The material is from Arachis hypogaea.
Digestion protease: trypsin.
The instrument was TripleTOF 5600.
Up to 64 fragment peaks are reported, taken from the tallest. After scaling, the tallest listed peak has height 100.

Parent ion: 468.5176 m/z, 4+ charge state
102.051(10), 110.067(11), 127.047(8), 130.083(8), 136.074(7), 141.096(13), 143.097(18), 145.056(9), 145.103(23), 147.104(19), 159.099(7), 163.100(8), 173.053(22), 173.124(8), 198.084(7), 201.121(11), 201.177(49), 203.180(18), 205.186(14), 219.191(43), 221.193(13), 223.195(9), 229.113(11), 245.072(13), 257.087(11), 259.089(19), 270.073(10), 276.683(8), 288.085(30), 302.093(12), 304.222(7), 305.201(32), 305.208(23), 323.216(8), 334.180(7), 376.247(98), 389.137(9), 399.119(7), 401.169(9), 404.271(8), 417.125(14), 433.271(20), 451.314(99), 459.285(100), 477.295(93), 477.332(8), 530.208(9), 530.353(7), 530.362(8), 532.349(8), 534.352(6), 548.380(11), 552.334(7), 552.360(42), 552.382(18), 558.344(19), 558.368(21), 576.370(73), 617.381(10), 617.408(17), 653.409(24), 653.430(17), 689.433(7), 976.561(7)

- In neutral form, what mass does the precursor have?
  1870.041 Da, obtained as 4 × (m/z − 1.00728).

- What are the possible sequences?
  #1 (itraq8)-ATVIDGDELTTK(itraq8) (prob. 0.99)

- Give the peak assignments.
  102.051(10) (n/a), 110.067(11) (n/a), 127.047(8) (n/a), 130.083(8) (n/a), 136.074(7) (n/a), 141.096(13) (n/a), 143.097(18) (n/a), 145.056(9) (n/a), 145.103(23) (n/a), 147.104(19) (n/a), 159.099(7) (n/a), 163.100(8) (n/a), 173.053(22) (DG internal), 173.124(8) (n/a), 198.084(7) (n/a), 201.121(11) (TV internal), 201.177(49) (n/a), 203.180(18) (n/a), 205.186(14) (n/a), 219.191(43) (n/a), 221.193(13) (n/a), 223.195(9) (n/a), 229.113(11) (n/a), 245.072(13) (n/a), 257.087(11) (n/a), 259.089(19) (n/a), 270.073(10) (n/a), 276.683(8) (y(2) 2+), 288.085(30) (n/a), 302.093(12) (GDE internal), 304.222(7) (n/a), 305.201(32) (n/a), 305.208(23) (tag ion), 323.216(8) (n/a), 334.180(7) (n/a), 376.247(98) (b(1)), 389.137(9) (n/a), 399.119(7) (n/a), 401.169(9) (n/a), 404.271(8) (n/a), 417.125(14) (n/a), 433.271(20) (n/a), 451.314(99) (y(1)), 459.285(100) (b(2)-H2O), 477.295(93) (b(2)), 477.332(8) (n/a), 530.208(9) (n/a), 530.353(7) (n/a), 530.362(8) (n/a), 532.349(8) (n/a), 534.352(6) (y(2)-H2O), 548.380(11) (n/a), 552.334(7) (n/a), 552.360(42) (y(2)), 552.382(18) (n/a), 558.344(19) (b(3)-H2O), 558.368(21) (n/a), 576.370(73) (b(3)), 617.381(10) (n/a), 617.408(17) (n/a), 653.409(24) (y(3)), 653.430(17) (n/a), 689.433(7) (b(4)), 976.561(7) (n/a)

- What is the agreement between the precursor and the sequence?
  A theoretical m/z of 468.5200 puts the error at -5.1 ppm.